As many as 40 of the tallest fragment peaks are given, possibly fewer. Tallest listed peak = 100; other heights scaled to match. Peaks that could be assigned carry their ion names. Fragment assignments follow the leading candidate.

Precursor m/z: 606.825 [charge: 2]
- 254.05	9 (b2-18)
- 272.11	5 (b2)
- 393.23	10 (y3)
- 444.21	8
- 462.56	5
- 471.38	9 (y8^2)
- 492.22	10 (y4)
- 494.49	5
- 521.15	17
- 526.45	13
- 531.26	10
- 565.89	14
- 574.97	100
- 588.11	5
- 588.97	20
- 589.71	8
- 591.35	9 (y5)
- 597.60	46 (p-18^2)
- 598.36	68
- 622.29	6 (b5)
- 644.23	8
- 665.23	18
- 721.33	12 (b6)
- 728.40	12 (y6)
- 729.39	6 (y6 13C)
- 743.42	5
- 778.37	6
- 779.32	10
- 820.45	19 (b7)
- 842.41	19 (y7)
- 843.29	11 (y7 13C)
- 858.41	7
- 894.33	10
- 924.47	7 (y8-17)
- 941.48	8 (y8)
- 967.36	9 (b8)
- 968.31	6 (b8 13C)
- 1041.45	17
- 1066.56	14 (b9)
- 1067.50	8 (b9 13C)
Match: [+42.0106]-TQVNHVVM[+15.9949]VK
Chance of being right: 99%
PTMs: acetylation on the N-terminus and oxidation on M8; Chemical formula: C52H89N15O16S; Matched intensity: 40%; Bond coverage: 8 of 9; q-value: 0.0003; Species: Ceratopteris richardii

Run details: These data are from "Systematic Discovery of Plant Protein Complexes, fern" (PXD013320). The sample under study is from Ceratopteris richardii. Sample details: run type: fraction series; material: frond extract; extract: native extract, size exclusion chromatography. The proteins were cleaved with trypsin. Spectrometer: Orbitrap Fusion. Fragments were measured at unit resolution, so match them within 0.5 m/z.